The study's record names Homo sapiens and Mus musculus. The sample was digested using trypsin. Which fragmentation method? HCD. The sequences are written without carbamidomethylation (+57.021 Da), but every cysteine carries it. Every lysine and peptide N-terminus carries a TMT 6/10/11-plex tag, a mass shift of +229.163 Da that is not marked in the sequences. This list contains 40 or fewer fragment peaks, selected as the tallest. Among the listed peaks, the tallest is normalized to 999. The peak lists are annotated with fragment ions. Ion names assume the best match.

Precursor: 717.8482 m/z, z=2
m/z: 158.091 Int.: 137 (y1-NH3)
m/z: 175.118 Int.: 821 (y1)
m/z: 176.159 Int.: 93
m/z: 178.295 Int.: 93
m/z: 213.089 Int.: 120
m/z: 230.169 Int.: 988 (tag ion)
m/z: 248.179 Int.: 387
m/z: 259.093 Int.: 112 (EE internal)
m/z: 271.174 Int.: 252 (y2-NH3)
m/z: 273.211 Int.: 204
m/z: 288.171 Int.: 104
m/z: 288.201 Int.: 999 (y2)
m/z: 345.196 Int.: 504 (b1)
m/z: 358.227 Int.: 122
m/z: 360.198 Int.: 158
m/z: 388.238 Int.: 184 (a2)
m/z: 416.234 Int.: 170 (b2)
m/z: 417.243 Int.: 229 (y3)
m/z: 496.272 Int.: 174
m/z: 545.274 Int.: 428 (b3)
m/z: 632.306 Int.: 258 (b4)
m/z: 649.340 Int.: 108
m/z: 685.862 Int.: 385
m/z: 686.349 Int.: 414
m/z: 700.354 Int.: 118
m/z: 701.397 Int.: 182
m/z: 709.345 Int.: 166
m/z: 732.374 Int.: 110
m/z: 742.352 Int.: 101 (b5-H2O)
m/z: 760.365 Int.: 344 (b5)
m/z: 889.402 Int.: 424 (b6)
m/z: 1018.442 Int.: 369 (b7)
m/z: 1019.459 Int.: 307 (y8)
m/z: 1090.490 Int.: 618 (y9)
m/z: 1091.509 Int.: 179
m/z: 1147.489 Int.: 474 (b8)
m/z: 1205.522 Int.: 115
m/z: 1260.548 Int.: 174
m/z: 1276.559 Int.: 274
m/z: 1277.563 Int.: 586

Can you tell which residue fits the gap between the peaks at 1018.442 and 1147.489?
gap=129.047; residue=glutamate (E); residue mass=129.043

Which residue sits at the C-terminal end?
Arginine (R)

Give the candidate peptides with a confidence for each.
DAESQEEELR
Match probability: 99%

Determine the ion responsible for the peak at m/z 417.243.
The ion at m/z 417.243 is y3, corresponding to the last 3 residues (ELR), charge 1+.

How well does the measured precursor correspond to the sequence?
Referenced to the computed m/z of 717.8491, the error is -1.3 ppm.

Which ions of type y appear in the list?
y1, y2, y3, y8 and y9.

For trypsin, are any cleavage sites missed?
No missed sites.